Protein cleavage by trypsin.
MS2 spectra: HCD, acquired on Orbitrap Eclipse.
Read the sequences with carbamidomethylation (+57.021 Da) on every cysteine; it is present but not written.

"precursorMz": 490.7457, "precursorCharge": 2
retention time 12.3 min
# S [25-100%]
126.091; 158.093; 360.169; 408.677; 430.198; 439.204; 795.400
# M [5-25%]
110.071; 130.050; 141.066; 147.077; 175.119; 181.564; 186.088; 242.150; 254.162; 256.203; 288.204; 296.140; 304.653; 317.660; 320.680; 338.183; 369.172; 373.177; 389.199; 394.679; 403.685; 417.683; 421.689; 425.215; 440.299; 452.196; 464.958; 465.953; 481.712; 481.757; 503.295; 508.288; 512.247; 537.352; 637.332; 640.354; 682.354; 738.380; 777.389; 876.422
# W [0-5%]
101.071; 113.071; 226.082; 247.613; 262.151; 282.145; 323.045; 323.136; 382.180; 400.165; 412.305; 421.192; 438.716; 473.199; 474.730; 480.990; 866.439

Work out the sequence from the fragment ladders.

The precursor's neutral mass is 979.477 Da, given m/z 490.7457 and charge 2+.

From a start of water plus a proton (19.018), the y ions read from the C-terminal end:
y1 175.119: +156.101 = R
y2 338.183: +163.064 = Y
y 508.288: +170.105 = a gap, perhaps A + V, or G + L/I
y 637.332: +129.044 = E
y 738.380: +101.048 = T
y 795.400: +57.020 = G
y 866.439: +71.039 = A
From the last y ion to the whole peptide (MH+): 114.05 = N

b ions read from the N-terminal end; the starting point is a proton (1.007):
b2 186.088: +185.081 = a gap, perhaps A + N, or G + Q
b 473.199: +287.111 = a gap, perhaps T + W
How far from the last b ion to MH+ minus water? 489.27 = a stretch that the mass alone does not identify

Reading, N- to C-terminus: NAGTE[170.105]YR (unresolved stretches are given as masses).

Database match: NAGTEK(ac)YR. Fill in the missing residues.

170.105: K(ac), 170.106 by calculation
Whole peptide: calculated 979.472 Da, measured 979.477.

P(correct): 0.99
Matched peaks: 175.119: y1+; 338.183: y2+; 508.288: y3+; 637.332: y4+; 738.380: y5+; 795.400: y6+; 866.439: y7+; 186.088: b2+; 473.199: b5+; 403.685: b7++; 777.389: y6-H2O+; 389.199: y6-H2O++; 226.082: b3-NH3+; 394.679: b7-H2O++; 158.093: a2+; 126.091: imm K(ac)-NH3